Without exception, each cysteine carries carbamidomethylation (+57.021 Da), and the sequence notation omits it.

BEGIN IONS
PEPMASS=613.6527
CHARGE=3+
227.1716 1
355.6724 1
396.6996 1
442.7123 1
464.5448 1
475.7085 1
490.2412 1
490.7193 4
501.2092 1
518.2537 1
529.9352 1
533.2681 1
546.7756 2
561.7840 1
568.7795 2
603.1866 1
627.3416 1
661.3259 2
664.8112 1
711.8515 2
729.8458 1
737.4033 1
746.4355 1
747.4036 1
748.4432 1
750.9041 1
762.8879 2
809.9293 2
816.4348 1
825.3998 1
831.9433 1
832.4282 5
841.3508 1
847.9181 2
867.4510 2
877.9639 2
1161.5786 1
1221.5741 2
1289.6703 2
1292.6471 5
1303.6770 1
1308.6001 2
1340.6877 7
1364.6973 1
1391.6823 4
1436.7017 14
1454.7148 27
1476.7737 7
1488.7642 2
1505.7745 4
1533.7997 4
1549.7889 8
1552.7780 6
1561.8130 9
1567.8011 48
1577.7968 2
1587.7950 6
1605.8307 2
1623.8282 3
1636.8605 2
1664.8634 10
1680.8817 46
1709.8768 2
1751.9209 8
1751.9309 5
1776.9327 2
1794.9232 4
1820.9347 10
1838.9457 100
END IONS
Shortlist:
1) SALLDSIQNLQVALTSK with a calcium ion in place of two protons (+37.947 Da); the site is not settled	0.90
Taxon: Mus musculus
Observed mass: 1837.936 Da
Fragment matches: 746.4355 [y7], 831.9433 [y15-H2O++], 832.4282 [y15-NH3++], 867.4510 [y16-H2O++], 1221.5741 [b11], 1391.6823 [b13], 1436.7017 [y13-H2O], 1454.7148 [y13], 1549.7889 [y14-H2O], 1567.8011 [y14], 1587.7950 [b15-H2O], 1680.8817 [y15], 1751.9209 [y16], 1838.9457 [parent]

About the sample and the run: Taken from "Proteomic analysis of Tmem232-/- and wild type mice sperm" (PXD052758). The sample was taken from Mus musculus. Conditions of this sample: material: sperm from caudal epididymis; time: 8 weeks old; multiplexed genotypes: Tmem232 knockout and wild type. Cleaved with trypsin. The instrument was timsTOF Pro. Processing: isotope clusters collapsed and converted to charge 1; other peaks left as measured.